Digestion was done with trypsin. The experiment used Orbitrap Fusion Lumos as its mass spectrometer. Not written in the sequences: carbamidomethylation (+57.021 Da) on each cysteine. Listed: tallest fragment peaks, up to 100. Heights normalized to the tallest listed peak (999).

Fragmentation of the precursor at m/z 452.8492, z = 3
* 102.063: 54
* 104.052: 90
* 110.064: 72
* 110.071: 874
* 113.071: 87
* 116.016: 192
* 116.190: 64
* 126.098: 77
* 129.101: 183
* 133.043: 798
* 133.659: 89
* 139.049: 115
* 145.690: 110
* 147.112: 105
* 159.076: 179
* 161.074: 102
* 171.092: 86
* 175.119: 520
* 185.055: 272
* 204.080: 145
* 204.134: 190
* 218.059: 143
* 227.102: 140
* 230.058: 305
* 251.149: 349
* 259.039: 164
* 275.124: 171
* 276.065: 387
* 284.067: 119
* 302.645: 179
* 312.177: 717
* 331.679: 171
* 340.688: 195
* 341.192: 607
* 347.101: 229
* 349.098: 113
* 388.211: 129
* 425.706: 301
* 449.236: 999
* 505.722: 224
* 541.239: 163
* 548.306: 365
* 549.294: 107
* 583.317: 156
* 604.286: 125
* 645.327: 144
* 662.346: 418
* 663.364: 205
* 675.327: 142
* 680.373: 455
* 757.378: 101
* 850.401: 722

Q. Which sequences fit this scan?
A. {"CDACGMNVHHR": "very high, 99%"}

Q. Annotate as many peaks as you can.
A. M immonium = 104.052, H immonium = 110.071, a1+ = 133.043, y1+ = 175.119, int. CG = 218.059, int. HH = 275.124, b2+ = 276.065, y2+ = 312.177, y5++ = 331.679, b3+ = 347.101, int. CGM = 349.098, y7++ = 425.706, y3+ = 449.236, y8++ = 505.722, y9++ = 541.239, y4+ = 548.306, y5-NH3+ = 645.327, y5+ = 662.346, y7+ = 850.401

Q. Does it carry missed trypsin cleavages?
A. None present.